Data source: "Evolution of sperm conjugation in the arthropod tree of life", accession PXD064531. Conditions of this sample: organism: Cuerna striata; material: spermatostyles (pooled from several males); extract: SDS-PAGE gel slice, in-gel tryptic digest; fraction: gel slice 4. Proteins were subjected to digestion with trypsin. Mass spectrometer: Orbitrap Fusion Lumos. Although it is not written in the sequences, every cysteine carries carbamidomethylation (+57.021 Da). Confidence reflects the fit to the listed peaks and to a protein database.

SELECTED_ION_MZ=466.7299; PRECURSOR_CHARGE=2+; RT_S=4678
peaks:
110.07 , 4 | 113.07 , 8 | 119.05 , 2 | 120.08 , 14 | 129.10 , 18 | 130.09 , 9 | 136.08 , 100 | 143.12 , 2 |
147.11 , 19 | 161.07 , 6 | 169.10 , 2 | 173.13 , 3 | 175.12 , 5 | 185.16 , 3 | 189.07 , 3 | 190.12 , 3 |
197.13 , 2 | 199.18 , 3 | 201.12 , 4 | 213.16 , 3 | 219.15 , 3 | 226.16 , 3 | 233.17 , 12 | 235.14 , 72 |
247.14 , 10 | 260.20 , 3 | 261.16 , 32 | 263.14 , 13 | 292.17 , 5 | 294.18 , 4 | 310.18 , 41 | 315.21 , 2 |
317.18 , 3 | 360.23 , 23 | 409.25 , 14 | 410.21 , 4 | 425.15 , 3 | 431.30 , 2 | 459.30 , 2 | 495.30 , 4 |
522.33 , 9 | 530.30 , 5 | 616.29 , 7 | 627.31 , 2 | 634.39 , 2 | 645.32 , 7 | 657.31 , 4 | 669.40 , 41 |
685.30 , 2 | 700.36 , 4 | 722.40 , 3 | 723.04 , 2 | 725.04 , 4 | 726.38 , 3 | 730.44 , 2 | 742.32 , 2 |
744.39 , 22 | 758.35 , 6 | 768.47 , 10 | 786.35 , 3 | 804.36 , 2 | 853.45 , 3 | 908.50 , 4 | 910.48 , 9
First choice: GMVDFLTK with a sodium ion in place of a proton (+21.982 Da) (unlocalised)
Reliability: weak, 40%
Peak annotations:
m/z 147.11: y1 +K
m/z 645.32: y5
m/z 744.39: y6 +V
m/z 189.07: b2 +GM
m/z 425.15: b4 +VD(na)
m/z 685.30: b6 +FL
m/z 786.35: b7 +T
m/z 129.10: y1-H2O
m/z 130.09: y1-NH3
m/z 627.31: y5-H2O
m/z 726.38: y6-H2O
m/z 161.07: a2
m/z 657.31: a6
m/z 758.35: a7
m/z 120.08: immonium F